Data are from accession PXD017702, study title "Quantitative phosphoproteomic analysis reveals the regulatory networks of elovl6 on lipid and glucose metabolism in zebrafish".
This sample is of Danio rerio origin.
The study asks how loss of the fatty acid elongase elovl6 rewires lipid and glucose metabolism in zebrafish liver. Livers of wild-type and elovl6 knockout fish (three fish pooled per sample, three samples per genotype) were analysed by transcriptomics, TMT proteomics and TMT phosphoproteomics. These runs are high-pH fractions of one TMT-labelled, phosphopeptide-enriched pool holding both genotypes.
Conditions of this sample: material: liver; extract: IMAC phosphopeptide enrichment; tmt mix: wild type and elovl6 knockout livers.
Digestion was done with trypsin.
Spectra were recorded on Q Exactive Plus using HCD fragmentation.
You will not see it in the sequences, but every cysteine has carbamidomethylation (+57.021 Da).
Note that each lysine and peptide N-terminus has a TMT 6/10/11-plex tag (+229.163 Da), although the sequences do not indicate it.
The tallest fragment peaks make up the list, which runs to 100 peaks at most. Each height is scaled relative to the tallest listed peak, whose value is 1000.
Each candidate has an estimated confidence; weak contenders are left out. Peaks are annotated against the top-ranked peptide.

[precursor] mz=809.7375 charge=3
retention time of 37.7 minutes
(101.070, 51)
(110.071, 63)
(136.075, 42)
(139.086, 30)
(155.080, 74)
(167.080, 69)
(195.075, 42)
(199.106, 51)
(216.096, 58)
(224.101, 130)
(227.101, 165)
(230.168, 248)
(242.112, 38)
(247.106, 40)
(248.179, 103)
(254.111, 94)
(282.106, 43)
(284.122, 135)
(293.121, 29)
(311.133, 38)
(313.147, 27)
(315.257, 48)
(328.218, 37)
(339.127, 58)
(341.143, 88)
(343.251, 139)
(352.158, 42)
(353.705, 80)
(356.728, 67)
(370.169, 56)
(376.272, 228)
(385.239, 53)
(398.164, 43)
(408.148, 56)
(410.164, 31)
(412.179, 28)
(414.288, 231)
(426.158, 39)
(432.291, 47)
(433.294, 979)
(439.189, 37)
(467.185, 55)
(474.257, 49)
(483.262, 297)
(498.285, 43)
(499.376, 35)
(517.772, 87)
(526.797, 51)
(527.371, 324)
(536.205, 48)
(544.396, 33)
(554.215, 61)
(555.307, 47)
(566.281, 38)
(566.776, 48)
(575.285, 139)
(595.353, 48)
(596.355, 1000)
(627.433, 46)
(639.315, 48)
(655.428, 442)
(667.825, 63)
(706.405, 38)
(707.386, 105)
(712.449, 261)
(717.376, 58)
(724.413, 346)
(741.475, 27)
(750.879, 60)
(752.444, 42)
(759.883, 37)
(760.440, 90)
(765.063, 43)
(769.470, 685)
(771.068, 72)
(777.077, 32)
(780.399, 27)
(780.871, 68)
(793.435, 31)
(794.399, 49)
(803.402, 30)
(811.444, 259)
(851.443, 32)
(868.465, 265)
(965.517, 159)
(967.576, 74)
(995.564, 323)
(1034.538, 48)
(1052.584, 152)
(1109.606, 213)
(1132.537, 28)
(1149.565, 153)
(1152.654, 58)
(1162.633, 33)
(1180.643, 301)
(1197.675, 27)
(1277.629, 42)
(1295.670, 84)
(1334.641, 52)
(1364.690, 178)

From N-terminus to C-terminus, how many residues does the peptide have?
It has 20 residues.

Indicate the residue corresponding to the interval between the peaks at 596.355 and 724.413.
The observed gap, 128.058, agrees with the residue mass of glutamine (Q), 128.059.

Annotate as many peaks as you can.
376.27 y1 +K, 433.29 y2 +G, 596.36 y3 +Y, 724.41 y4 +Q, 811.44 y5 +S, 868.47 y6 +G, 965.52 y7 +P, 483.26 y7++, 343.25 b1 +L, 414.29 b2 +A, 527.37 b3 +L, 655.43 b4 +Q, 712.45 b5 +G, 769.47 b6 +G, 995.56 b8 +PE, 1052.58 b9 +G, 1109.61 b10 +G, 1180.64 b11 +A, 1295.67 b12 +D, 706.41 y4-H2O, 707.39 y4-NH3, 793.44 y5-H2O, 851.44 y6-NH3, 474.26 y7-H2O++, 1034.54 y8-H3PO4, 517.77 y8-H3PO4++, 1149.57 y9-H3PO4, 575.29 y9-H3PO4++, 1277.63 y11-H3PO4, 639.32 y11-H3PO4++, 1334.64 y12-H3PO4, 667.83 y12-H3PO4++, 780.87 y14-H3PO4++, 752.44 b6-NH3, 1162.63 b11-H2O, 1364.69 b13-H3PO4, 315.26 a1, 499.38 a3, 627.43 a4, 741.48 a6, 967.58 a8, 1152.65 a11, 777.08 precursor-H3PO4+++, 155.08 internal-GP, 199.11 internal-PE-CO, 216.10 internal-SQ, 224.10 internal-PGS-H2O, 227.10 internal-PE, 242.11 internal-PGS, 284.12 internal-GPE, 341.14 internal-GGPE, 370.17 internal-PGSQ, 412.18 internal-PEGGA, 101.07 imm Q, 136.08 imm Y, 230.17 cleaved tag

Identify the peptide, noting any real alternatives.
LALQGGPEGGADS[Phospho]PGSQYGK
How sure: confident
Other contenders: none in contention